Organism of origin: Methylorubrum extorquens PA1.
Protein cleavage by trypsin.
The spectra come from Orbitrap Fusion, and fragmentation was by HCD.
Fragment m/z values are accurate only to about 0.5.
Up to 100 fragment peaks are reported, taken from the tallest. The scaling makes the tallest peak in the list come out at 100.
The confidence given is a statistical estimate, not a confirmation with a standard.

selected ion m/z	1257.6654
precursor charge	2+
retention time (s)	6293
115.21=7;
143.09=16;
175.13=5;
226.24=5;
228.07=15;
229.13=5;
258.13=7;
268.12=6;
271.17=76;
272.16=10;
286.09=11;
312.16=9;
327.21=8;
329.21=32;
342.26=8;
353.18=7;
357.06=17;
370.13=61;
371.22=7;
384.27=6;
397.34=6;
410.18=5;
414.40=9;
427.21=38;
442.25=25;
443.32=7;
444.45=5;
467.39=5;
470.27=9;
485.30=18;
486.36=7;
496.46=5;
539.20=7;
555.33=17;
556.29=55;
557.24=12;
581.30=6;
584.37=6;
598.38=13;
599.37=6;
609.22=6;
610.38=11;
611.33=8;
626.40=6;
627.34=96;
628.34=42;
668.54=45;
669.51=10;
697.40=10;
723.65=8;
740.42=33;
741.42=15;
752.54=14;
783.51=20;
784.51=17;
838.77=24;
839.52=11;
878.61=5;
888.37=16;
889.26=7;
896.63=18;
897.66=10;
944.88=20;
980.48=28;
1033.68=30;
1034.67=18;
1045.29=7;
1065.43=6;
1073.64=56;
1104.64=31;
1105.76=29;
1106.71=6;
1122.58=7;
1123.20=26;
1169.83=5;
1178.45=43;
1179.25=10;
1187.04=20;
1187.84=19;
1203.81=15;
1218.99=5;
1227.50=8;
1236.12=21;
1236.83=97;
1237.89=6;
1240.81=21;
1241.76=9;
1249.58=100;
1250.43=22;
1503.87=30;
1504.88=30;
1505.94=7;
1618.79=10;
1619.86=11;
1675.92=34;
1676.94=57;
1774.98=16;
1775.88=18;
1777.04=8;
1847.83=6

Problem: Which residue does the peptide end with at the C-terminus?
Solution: That is arginine (R).

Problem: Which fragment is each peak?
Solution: 175.13 -> y1 +R, 272.16 -> y2 +P, 329.21 -> y3 +G, 442.25 -> y4 +I, 555.33 -> y5 +I, 668.54 -> y6 +L, 783.51 -> y7 +D, 896.63 -> y8 +I, 1033.68 -> y9 +H, 1104.64 -> y10 +A, 1203.81 -> y11 +V, 1503.87 -> y14 +GNE, 752.54 -> y14++, 1675.92 -> y16 +GD, 838.77 -> y16++, 1774.98 -> y17 +V, 944.88 -> y18++ +L, 143.09 -> b1 +[Carbamyl]-V, 271.17 -> b2 +Q, 370.13 -> b3 +V, 427.21 -> b4 +G, 556.29 -> b5 +E, 627.34 -> b6 +A, 740.42 -> b7 +L, 839.52 -> b8 +V, 312.16 -> y3-NH3, 353.18 -> b3-NH3, 410.18 -> b4-NH3, 539.20 -> b5-NH3, 609.22 -> b6-H2O, 610.38 -> b6-NH3, 115.21 -> a1, 342.26 -> a3, 980.48 -> b19++ or y19++, 1618.79 -> b16 or y15, 1249.58 -> precursor-NH3++, 371.22 -> b3 isotope, 443.32 -> y4 isotope, 557.24 -> b5 isotope, 628.34 -> b6 isotope, 669.51 -> y6 isotope, 741.42 -> b7 isotope, 897.66 -> y8 isotope, 1034.67 -> y9 isotope, 1504.88 -> y14 isotope, 1775.88 -> y17 isotope

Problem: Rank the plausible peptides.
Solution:
  [Carbamyl]-VQVGEALVGDGNEVAHIDLIIGPR (confidence 0.90)

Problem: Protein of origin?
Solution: 5,6,7,8-tetrahydromethanopterin hydro-lyase (Mchl_2169, B7KXE2), residues 7 to 30.

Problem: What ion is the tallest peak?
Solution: The signal at m/z 1249.58 is annotated precursor-NH3++: the whole peptide after loss of ammonia.